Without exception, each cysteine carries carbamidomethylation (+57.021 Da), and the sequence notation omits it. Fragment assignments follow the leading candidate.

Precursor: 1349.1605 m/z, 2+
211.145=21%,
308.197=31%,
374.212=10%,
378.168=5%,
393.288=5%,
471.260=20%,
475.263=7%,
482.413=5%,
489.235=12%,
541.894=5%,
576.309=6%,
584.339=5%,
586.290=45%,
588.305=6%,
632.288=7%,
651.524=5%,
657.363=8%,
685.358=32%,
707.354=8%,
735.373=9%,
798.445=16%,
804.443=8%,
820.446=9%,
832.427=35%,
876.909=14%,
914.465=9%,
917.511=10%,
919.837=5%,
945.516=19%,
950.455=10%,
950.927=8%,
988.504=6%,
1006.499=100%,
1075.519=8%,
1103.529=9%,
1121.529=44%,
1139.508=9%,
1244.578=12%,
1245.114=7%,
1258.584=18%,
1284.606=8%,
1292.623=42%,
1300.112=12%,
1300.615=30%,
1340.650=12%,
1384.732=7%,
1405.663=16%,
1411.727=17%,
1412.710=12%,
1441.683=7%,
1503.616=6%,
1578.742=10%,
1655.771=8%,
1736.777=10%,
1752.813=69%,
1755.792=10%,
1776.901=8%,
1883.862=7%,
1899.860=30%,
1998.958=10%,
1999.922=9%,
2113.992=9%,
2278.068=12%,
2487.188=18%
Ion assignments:
374.21 y3 +AQR
475.26 y4 +T
576.31 y5 +T
707.35 y6 +M
820.45 y7 +I
1006.50 y9 +GE
1121.53 y10 +N(+0.98)
1258.58 y11 +H
1405.66 y12 +F
1655.77 y14 +SY
1752.81 y15 +P
876.91 y15 2+
1899.86 y16 +F
950.46 y16 2+
1998.96 y17 +V
2113.99 y18 +D
2487.19 y21 +PIY
1292.62 y22 2+ +P
211.15 b2 +IP
308.20 b3 +P
584.34 b5 +IY
798.45 b7 +DV
945.52 b8 +F
988.50 y9-H2O
1103.53 y10-H2O
1340.65 precursor-NH3 2+
378.17 YDV internal
471.26 PPIY internal
489.24 PIYD internal
586.29 PPIYD internal
588.31 PIYDV internal
632.29 PSYFH internal
685.36 PPIYDV internal
735.37 PIYDVF internal
Match: IPPIYDVFPSYFHN(+0.98)GEIMTTAQR
Chance of being right: 0.99
Competing matches: none in contention
PTMs: deamidation on N14
Elemental formula: C125H181N29O36S
Error: +4.4 ppm
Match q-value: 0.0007
Measured neutral mass: 2696.306 Da

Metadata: The sample under study is from Galleria mellonella. Recorded for this sample: material: saliva; time: larva; medium: beeswax. The proteins were cleaved with trypsin. The instrument was Q Exactive HF.